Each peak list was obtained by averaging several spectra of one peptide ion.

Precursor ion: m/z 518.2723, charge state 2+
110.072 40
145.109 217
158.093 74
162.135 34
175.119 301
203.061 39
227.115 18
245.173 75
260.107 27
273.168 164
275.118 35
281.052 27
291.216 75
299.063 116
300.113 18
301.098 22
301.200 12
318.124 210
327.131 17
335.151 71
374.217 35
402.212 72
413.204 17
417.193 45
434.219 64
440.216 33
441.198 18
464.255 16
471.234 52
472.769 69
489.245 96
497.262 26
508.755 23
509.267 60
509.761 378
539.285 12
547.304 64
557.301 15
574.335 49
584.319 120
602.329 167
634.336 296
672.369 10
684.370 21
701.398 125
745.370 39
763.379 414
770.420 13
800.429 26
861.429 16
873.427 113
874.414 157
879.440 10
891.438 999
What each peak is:
175.12 y1
335.15 y2
434.22 y3
547.30 y4
634.34 y5
763.38 y6
273.17 b1
402.21 b2
489.25 b3
602.33 b4
701.40 b5
861.43 b6
158.09 y1-NH3
318.12 y2-NH3
417.19 y3-NH3
745.37 y6-H2O
471.23 b3-H2O
584.32 b4-H2O
684.37 b5-NH3
245.17 a1
374.22 a2
574.34 a4
509.27 precursor-H2O++
509.76 precursor-NH3++
260.11 internal-VC[+57.0215]
145.11 cleaved tag
Best match: [+144.1021]-QESLVC[+57.0215]R, 99%
Modified residues: an iTRAQ 4-plex tag on the N-terminus and carbamidomethylation on C6
Formula: C39[13C]3H74N13[15N]O14S
Monoisotopic mass: 1034.5301 Da
Cleavages seen: 6 of 6
Order taken from the database: none

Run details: Sample from Plasmodium falciparum. Precursor fragmentation: HCD.